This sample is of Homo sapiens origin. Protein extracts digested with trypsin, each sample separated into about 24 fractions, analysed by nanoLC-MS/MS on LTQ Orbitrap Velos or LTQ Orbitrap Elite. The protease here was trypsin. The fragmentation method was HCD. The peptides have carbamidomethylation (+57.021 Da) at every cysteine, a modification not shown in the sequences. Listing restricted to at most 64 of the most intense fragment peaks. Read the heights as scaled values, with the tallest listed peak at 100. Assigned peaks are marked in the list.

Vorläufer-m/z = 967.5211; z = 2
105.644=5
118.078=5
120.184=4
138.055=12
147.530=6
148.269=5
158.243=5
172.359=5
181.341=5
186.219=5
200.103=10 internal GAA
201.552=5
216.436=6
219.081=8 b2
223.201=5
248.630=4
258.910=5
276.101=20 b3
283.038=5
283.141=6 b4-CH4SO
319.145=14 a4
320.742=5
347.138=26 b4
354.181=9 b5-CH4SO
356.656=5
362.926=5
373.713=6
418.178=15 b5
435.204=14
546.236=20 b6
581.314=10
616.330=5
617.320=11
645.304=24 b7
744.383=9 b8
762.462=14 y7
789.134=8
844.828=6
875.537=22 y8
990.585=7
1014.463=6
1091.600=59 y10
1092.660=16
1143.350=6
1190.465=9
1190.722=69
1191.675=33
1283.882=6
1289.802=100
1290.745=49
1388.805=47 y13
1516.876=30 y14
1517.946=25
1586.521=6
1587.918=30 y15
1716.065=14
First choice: AM(+15.99)GAAQVVVTDLSATRLSK (very high)
Modifications: oxidation on M2 | Error: -1.4 ppm | Matched intensity: 41% | Backbone bonds with an ion: 10 of 18 | Protein match: Sorbitol dehydrogenase (SORD, Q00796) | Measured neutral mass: 1933.028 Da | Order not shown by the fragments: A1-M2, T10-D11, S13-K19